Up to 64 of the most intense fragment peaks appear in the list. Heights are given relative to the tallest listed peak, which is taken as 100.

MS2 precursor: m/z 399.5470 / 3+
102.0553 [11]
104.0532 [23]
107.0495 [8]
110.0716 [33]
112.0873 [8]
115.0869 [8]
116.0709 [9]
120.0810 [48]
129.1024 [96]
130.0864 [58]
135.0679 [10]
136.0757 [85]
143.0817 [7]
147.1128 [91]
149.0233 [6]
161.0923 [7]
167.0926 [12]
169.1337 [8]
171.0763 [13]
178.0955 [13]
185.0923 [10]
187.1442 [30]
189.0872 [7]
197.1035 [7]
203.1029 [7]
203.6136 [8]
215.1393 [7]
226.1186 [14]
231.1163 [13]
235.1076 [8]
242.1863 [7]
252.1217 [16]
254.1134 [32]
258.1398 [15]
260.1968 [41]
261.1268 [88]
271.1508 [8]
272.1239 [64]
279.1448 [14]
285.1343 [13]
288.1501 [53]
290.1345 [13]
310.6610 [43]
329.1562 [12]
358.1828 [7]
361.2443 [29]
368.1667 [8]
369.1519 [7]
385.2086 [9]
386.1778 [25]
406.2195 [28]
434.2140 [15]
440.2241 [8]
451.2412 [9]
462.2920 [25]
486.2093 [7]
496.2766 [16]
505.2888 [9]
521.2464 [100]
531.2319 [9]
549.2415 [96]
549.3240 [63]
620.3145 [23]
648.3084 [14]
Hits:
  DGRGYVSTTIK (0.99)
Modified residues: none
Elemental formula: C51H85N15O18
Monoisotopic mass: 1195.6197 Da
Error: -0.4 ppm
Explained intensity: 57%
Bond coverage: 8 of 10
Organism: Mus musculus
Measured neutral mass: 1195.619 Da
Order taken from the database: D1-R3
Fragment assignments: 147.1128: y1+ +K, 260.1968: y2+ +I, 361.2443: y3+ +T, 462.2920: y4+ +T, 549.3240: y5+ +S, 329.1562: b3+ +DGR, 386.1778: b4+ +G, 549.2415: b5+ +Y, 648.3084: b6+ +V, 129.1024: y1-H2O+, 130.0864: y1-NH3+, 242.1863: y2-H2O+, 368.1667: b4-H2O+, 369.1519: b4-NH3+, 531.2319: b5-H2O+, 358.1828: a4+, 521.2464: a5+, 620.3145: a6+, 271.1508: int. GRG, 272.1239: int. STT-H2O, 290.1345: int. STT, 434.2140: int. GRGY, 112.0873: imm. R-NH3, 136.0757: imm. Y

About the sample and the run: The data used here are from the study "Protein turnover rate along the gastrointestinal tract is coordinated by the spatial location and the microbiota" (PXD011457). The sample was taken from Mus musculus. Sample conditions: fraction: SAX fraction pH 11. The digestion used trypsin. Acquired with HCD fragmentation.